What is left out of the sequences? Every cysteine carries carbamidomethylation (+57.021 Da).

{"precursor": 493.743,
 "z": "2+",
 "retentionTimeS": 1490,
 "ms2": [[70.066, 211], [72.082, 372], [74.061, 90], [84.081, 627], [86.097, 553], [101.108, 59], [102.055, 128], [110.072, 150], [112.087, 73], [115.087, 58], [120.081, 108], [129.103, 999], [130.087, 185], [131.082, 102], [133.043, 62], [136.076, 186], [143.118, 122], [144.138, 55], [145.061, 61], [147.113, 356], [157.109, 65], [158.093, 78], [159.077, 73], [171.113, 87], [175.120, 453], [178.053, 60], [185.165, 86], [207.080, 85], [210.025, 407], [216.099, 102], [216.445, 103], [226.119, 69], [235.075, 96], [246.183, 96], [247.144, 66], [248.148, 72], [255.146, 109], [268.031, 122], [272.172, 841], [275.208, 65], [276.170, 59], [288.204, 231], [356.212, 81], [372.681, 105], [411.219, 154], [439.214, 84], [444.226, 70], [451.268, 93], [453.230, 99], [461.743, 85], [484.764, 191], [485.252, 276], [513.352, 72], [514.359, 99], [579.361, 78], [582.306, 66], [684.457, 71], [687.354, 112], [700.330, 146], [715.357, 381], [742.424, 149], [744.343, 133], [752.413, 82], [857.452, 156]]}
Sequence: M[+15.9949]SGLCFKK 0.98
Chemical formula: C42H71N11O12S2; Calculated mass: 985.4725 Da; Share of listed intensity explained: 33%; Cleavages seen: 4 of 7; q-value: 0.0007; Taxon: Ectocarpus siliculosus; Residues the ladder does not order: M1-S2, G3-L4, C5-F6
Peak assignments: immonium K-NH3 = 84.08; immonium L/I = 86.10; immonium K = 101.11; immonium F = 120.08; y1-H2O = 129.10; y1-NH3 = 130.09; immonium C(cam) = 133.04; y1 = 147.11; a2 = 207.08; b2 = 235.08; y2 = 275.21; y7-H2O²⁺ = 411.22; prec-CH4SO²⁺ = 461.74; y4 = 582.31; y6 = 752.41

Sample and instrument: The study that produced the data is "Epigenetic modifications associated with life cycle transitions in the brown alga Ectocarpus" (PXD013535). The sample under study is from Ectocarpus siliculosus. Sample conditions: strain: Ec32; material: histones from isolated nuclei; extract: acid-extracted histones, SDS-PAGE gel band, protease digest. Digest: trypsin. Fragment spectra were generated by HCD and measured on Q Exactive HF-X.